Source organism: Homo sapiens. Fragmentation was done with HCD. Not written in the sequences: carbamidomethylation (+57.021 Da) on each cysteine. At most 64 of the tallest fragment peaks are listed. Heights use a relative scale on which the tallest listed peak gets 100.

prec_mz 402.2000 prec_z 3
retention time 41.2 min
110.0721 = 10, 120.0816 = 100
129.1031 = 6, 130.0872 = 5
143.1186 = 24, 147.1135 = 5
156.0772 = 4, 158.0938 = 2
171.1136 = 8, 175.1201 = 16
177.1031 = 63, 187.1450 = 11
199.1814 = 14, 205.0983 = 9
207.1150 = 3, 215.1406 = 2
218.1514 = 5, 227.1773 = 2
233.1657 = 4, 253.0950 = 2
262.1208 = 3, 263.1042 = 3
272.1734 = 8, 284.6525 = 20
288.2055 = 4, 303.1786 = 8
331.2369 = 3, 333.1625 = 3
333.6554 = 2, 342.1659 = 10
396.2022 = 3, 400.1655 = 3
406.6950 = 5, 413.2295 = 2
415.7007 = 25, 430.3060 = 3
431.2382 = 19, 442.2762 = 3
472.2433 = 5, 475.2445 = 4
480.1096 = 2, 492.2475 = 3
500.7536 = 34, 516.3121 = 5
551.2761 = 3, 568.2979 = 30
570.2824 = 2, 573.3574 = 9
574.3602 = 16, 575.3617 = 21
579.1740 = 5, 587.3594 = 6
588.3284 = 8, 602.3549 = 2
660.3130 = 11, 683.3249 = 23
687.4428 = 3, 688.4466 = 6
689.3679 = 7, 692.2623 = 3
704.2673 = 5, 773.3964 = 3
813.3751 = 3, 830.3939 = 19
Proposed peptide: GFGLFDHQQR [90%]
PTMs: none | Formula: C54H77N17O15 | Theoretical neutral mass: 1203.5785 Da | Error: -0.3 ppm | Share of listed intensity explained: 69% | Bonds covered: 8 of 9 | From protein: LLGL scribble cell polarity complex component 2 (LLGL2, Q6P1M3) | Organism: Homo sapiens | Observed mass: 1203.578 Da | Order taken from the database: G1-F2
Interpreted peaks:
| m/z | ion |
|---|---|
| 110.0721 | Imm-H |
| 120.0816 | Imm-F |
| 143.1186 | internal GL-CO |
| 158.0938 | y1-NH3 |
| 171.1136 | internal GL |
| 175.1201 | y1 |
| 177.1031 | a2 |
| 205.0983 | b2 |
| 253.0950 | internal DH |
| 262.1208 | b3 |
| 263.1042 | internal FD |
| 284.6525 | y4^2 |
| 303.1786 | y2 |
| 333.1625 | y5-H2O^2 |
| 333.6554 | y5-NH3^2 |
| 342.1659 | y5^2 |
| 396.2022 | precursor-H2O^3 |
| 400.1655 | internal FDH |
| 406.6950 | y6-H2O^2 |
| 413.2295 | y3-H2O |
| 415.7007 | y6^2 |
| 431.2382 | y3 |
| 472.2433 | y7^2 |
| 500.7536 | y8^2 |
| 551.2761 | y4-NH3 |
| 568.2979 | y4 |
| 683.3249 | y5 |
| 813.3751 | y6-NH3 |
| 830.3939 | y6 |